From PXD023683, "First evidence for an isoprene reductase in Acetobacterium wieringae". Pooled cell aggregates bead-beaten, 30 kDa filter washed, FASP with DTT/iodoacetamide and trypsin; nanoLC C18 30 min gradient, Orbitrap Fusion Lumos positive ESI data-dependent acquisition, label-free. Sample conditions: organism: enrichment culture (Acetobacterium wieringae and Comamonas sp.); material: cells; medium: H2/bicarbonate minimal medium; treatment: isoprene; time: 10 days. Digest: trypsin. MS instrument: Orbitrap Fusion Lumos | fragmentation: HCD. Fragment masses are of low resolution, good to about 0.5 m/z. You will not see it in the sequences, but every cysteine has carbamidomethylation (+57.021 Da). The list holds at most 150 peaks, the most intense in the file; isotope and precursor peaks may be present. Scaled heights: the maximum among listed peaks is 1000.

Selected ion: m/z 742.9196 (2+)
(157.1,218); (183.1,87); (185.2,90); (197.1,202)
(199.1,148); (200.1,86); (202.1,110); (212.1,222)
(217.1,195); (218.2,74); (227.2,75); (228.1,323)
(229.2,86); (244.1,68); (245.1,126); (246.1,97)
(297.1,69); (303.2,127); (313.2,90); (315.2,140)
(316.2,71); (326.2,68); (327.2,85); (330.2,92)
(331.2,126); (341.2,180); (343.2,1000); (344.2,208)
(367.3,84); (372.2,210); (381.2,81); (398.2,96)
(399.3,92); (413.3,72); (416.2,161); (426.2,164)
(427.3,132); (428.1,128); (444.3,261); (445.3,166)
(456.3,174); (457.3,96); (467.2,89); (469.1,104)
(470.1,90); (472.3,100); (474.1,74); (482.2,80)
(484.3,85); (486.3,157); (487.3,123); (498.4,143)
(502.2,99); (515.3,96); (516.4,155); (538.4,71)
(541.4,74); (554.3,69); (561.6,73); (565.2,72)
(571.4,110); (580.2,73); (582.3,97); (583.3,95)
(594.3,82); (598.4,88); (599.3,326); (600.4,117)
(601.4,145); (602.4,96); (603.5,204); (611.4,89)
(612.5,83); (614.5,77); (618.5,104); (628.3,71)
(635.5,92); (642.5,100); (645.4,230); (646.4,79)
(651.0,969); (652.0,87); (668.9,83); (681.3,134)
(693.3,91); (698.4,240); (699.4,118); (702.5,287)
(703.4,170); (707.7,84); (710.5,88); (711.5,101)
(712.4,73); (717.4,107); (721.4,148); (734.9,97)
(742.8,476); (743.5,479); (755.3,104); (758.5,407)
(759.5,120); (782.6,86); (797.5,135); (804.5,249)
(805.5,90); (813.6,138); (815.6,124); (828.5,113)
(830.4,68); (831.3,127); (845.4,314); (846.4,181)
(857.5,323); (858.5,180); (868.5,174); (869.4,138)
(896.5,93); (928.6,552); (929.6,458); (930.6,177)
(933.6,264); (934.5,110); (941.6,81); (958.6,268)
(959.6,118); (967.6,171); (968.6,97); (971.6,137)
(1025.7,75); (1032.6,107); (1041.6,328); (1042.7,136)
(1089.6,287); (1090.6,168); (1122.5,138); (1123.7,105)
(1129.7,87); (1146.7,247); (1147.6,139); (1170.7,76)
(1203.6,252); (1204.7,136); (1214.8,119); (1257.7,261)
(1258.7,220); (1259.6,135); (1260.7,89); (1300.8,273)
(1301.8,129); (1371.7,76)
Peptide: INSEIAVLEANIAK
Probability: 99%
Mods: none; Chemical formula: C65H113N17O22; Mass error: +0.0 ppm; Intensity explained: 20%; Bond coverage: 11 of 13; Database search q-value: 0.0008; Neutral mass: 1483.825 Da; Residues whose order the peaks leave open: N11-I12, A13-K14
Ions assigned: [(218.2, "y2"), (445.3, "y4"), (516.4, "y5"), (645.4, "y6"), (758.5, "y7"), (857.5, "y8"), (928.6, "y9"), (1041.6, "y10"), (1170.7, "y11"), (1257.7, "y12"), (1371.7, "y13"), (228.1, "b2"), (315.2, "b3"), (444.3, "b4"), (498.4, "y5-H2O"), (297.1, "b3-H2O"), (426.2, "b4-H2O"), (611.4, "b6-NH3"), (416.2, "a4"), (646.4, "y6 isotope"), (759.5, "y7 isotope"), (858.5, "y8 isotope"), (1042.7, "y10 isotope"), (1258.7, "y12 isotope")]